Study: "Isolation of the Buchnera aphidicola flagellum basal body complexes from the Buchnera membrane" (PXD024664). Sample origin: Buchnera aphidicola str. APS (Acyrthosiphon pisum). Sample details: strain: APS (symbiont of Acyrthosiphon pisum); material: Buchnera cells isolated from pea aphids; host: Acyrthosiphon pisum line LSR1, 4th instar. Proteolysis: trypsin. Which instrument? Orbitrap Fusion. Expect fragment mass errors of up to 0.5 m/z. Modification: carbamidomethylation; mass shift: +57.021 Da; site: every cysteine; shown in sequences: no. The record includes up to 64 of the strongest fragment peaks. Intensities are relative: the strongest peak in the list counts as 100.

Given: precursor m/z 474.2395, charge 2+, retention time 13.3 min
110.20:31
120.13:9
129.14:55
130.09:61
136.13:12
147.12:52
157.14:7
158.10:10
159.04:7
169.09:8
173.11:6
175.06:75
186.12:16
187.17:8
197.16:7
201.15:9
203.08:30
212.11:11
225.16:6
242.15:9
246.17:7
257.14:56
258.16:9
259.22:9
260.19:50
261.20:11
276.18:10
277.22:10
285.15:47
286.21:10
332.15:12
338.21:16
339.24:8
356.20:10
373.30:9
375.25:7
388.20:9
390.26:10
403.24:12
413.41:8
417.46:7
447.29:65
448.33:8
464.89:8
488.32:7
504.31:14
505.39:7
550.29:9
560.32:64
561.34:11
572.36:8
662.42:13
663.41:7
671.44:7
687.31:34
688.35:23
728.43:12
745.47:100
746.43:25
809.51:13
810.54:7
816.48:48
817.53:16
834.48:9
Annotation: 276.18 y2, 390.26 y3, 447.29 y4, 560.32 y5, 688.35 y6, 745.47 y7, 816.48 y8, 203.08 b2, 260.19 b3, 388.20 b4, 157.14 y1-H2O, 158.10 y1-NH3, 671.44 y6-NH3, 728.43 y7-NH3, 242.15 b3-H2O, 175.06 y1 or a2, 373.30 y7²⁺ or y3-NH3, 448.33 y4+i, 561.34 y5+i, 746.43 y7+i, 817.53 y8+i
Candidate: MAGQLGNTR 99%
Modifications: none
Formula: C37H66N14O13S
Precursor mass error: -1.1 ppm
Matched intensity: 47%
Order not fixed by the main ion series: T8-R9